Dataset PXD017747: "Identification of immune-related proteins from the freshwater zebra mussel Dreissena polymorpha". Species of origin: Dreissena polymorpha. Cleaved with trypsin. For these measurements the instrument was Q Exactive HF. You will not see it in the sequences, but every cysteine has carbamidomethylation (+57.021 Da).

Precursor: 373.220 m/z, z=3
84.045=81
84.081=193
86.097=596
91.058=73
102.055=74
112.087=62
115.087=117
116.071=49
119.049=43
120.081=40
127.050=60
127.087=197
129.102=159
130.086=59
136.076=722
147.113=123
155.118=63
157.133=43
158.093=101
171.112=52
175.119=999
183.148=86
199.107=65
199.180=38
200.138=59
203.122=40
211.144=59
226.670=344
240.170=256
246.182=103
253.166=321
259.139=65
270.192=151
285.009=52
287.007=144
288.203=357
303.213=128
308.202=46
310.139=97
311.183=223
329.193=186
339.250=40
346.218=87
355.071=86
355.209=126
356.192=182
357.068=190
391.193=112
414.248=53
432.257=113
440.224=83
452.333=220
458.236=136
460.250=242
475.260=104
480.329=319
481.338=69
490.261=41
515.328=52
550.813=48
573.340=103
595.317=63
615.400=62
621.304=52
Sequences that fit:
1. LRPLYEK[+43.0058]R 85%
Modified residues: carbamylation on K7
Explained intensity: 49%
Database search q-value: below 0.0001
Protein's organism: Dreissena polymorpha
Observed mass: 1116.638 Da
Order taken from the database: L1-R2, P3-L4
Ion assignments: 84.045 (imm(E-H2O)); 86.097 (imm(L/I)); 102.055 (imm(E)); 112.087 (imm(R-NH3)); 127.087 (b2-NH3++); 136.076 (imm(Y)); 158.093 (y1-NH3+); 175.119 (y1+); 183.148 (PL-CO internal); 211.144 (PL internal); 253.166 (b2-NH3+); 270.192 (b2+); 329.193 (y2-NH3+); 339.250 (a3+); 346.218 (y2+); 452.333 (a4+); 458.236 (y3-NH3+); 475.260 (y3+); 480.329 (b4+); 621.304 (y4-NH3+)